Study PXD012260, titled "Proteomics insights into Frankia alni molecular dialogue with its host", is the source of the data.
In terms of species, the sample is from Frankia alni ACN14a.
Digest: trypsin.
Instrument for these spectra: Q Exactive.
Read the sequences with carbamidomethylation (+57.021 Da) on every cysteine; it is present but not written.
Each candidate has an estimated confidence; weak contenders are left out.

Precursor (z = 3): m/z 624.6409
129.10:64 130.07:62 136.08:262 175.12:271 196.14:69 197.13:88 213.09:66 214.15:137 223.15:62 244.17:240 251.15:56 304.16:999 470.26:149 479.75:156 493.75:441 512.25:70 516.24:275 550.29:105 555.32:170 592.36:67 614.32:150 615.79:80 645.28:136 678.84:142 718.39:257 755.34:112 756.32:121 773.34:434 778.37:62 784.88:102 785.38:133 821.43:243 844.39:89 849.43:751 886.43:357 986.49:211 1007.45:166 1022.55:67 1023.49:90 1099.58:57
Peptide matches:
#1 RVGIEYMHIQEPDER	secure, 99%
Modified residues: none | Molecular formula: C80H126N24O26S | Calculated mass: 1870.8996 Da | Mass error: +0.7 ppm | Protein match: 2-oxoglutarate dehydrogenase, E1 component (SucA) (sucA, Q0RD67) | Protein positions: 509-523 | Taxon: Frankia alni
Annotated peaks: 304.16 is y(2)+, 849.43 is b(7)+, 493.75 is b(8)++, 773.34 is y(6)+, 886.43 is y(7)+, 516.24 is y(4)+, 175.12 is y(1)+, 136.08 is immonium Y, 718.39 is b(6)+, 821.43 is a(7)+, 986.49 is b(8)+, 555.32 is b(5)+, 614.32 is b(10)++, 678.84 is b(11)++, 645.28 is y(5)+, 785.38 is b(13)++ 13C, 756.32 is y(6)-NH3+, 550.29 is b(9)++, 784.88 is b(13)++, 1023.49 is y(8)+, 512.25 is y(8)++, 213.09 is internal PD, 223.15 is internal HI-CO, 1099.58 is b(9)+, 251.15 is internal HI